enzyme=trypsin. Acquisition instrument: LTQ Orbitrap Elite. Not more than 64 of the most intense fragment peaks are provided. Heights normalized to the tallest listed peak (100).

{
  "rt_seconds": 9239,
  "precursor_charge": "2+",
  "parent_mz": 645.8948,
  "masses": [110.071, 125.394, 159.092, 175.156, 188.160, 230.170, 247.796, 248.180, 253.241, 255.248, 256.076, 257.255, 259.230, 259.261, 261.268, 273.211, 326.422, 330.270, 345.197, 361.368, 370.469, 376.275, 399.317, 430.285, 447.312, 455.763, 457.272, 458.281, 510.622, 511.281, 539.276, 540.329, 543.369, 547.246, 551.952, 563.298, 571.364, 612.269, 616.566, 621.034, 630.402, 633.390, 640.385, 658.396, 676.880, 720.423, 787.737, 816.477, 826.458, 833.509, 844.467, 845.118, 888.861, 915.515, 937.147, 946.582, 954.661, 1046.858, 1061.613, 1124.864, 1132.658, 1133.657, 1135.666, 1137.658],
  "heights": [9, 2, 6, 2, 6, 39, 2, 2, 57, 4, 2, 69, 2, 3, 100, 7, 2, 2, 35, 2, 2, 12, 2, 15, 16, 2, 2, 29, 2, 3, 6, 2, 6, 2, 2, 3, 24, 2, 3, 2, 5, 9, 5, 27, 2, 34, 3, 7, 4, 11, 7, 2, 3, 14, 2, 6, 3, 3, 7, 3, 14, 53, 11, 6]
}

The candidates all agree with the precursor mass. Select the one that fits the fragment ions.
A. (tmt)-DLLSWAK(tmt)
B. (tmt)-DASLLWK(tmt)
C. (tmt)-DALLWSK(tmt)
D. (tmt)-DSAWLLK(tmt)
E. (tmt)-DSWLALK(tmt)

Choice A ((tmt)-DLLSWAK(tmt)). b and y ions matched to peaks: 12 for A, 4 for B, 4 for C, 5 for D and 5 for E.

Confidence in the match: very strong
What each peak is: y1 = 376.275, y2 = 447.312, y3 = 633.390, y4 = 720.423, y5 = 833.509, y6 = 946.582, b1 = 345.197, b2 = 458.281, b3 = 571.364, b4 = 658.396, b5 = 844.467, b6 = 915.515, y5-NH3 = 816.477, b4-H2O = 640.385, b5-H2O = 826.458, a2 = 430.285, a3 = 543.369, a4 = 630.402, imm W = 159.092, cleaved tag = 230.170